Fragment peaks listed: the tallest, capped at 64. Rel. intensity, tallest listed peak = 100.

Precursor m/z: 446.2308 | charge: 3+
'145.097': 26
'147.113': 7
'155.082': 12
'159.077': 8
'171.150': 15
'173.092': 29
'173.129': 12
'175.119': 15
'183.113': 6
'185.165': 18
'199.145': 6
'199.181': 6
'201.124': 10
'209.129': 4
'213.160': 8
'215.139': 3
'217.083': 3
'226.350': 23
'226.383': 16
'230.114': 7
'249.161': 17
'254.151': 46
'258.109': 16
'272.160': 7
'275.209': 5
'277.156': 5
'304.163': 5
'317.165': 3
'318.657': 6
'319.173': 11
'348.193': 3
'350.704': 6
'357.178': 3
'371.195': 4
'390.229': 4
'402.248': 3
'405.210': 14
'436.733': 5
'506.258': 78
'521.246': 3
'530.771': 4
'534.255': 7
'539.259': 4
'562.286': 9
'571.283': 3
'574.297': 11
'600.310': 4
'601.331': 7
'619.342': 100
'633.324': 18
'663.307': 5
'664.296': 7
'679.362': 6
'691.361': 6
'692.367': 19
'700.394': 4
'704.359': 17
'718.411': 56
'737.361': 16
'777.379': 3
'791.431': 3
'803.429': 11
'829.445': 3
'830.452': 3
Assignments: {"147.113": "y1", "249.161": "a2", "275.209": "y2", "277.156": "b2", "317.165": "y6^2", "348.193": "b3", "390.229": "y3", "530.771": "y10^2", "534.255": "b4", "562.286": "y5", "633.324": "b5", "704.359": "b6", "803.429": "y8"}
Possible identities:
- YLAE[+57.0215]VAAGDDKK: 0.40

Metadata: Origin (species): Homo sapiens. Pan-14-3-3 antibody immunoprecipitation from 1 mg lysate on protein A/G magnetic beads, on-bead trypsin digestion, C18 desalting; nanoLC C18 50 cm, 68 min gradient, Orbitrap Exploris 480, DDA HCD positive mode. The sample: strain: MCF7; material: cells; extract: pan-14-3-3 immunoprecipitation. The digesting enzyme was trypsin. Acquired on Orbitrap Exploris 480 with HCD.